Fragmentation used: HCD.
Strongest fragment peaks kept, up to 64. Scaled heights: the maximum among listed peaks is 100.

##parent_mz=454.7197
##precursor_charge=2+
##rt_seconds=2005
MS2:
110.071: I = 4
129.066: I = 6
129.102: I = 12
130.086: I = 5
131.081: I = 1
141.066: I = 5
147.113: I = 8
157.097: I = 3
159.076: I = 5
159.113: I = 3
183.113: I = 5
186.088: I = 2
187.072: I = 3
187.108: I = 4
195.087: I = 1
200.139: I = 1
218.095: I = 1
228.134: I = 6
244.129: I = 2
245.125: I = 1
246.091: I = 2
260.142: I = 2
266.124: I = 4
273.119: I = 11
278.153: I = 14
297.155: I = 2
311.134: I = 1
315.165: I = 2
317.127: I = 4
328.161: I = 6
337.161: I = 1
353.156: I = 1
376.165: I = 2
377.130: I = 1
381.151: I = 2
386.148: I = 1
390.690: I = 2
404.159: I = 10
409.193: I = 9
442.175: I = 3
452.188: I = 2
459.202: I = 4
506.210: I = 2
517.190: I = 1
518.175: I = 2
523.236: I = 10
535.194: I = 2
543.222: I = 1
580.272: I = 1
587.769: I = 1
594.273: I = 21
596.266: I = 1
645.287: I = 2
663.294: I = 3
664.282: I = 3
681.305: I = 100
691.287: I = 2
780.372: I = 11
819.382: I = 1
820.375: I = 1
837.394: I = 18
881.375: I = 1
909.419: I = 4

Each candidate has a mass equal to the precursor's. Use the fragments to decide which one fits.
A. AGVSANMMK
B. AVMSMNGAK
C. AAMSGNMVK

AGVSANMMK, option A.

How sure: 99%
Peak labels: 681.305 y6+, 594.273 y5+, 837.394 y8+, 278.153 y2+, 129.102 y1-H2O+, 780.372 y7+, 273.119 int SAN, 404.159 int SANM, 523.236 y4+, 409.193 y3+, 147.113 y1+, 129.066 b2+, 228.134 b3+, 141.066 int SA-H2O, 130.086 y1-NH3+, 159.076 int SA, 187.108 int VS, 317.127 int ANM, 663.294 y6-H2O+, 157.097 int GV, 664.282 y6-NH3+, 159.113 int VS-CO, 506.210 y4-NH3+, 297.155 b4-H2O+, 244.129 int GVS, 186.088 int AN, 315.165 b4+, 260.142 y2-H2O+, 390.690 y7++, 246.091 int NM, 131.081 int SA-CO, 200.139 a3+, 819.382 y8-H2O+, 377.130 int NMM, 218.095 int NM-CO, 820.375 y8-NH3+